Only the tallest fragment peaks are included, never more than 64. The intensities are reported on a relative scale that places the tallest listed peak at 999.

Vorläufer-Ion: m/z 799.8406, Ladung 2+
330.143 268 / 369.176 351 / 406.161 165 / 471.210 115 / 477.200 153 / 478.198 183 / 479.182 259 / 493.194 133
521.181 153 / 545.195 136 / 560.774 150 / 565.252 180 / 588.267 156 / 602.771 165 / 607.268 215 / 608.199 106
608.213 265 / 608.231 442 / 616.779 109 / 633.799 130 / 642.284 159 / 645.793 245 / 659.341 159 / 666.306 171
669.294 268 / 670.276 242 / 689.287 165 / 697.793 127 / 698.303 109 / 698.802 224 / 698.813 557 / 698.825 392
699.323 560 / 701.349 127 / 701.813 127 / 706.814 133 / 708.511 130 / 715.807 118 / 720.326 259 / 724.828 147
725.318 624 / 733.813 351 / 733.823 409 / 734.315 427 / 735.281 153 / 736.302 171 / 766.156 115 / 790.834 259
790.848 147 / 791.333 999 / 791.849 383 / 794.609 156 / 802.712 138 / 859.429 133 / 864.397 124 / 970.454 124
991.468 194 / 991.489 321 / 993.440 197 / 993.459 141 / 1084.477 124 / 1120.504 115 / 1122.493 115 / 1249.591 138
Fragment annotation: 791.33: precursor-NH3 2+; 725.32: b13-NH3 2+; 698.81: y12 2+; 734.32: b13 2+ iso1; 733.81: b13 2+; 330.14: y4-H2O; 608.21: b5; 479.18: b4; 790.83: precursor-H2O 2+; 991.47: y9; 736.30: b6; 406.16: FEE internal; 689.29: b12-H2O 2+; 477.20: y5; 735.28: y7; 993.46: b8; 864.40: b7; 1120.50: y10; 1122.49: b9; 616.78: y11-NH3 2+; 698.30: b12 2+
Sequence: SDFEEKKEEEGSAN
Probability: 0.90
Modified residues: none; Calculated mass: 1597.6744 Da; Error: -4.8 ppm; Explained intensity: 40%; Protein's organism: Mus musculus; Precursor neutral mass: 1597.667 Da; Order taken from the database: S1-D2, F3-E4, E10-S12

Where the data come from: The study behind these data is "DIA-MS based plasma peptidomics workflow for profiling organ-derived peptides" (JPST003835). Origin (species): Mus musculus. Note that the peptides were measured with no protease digestion. Measured on timsTOF HT.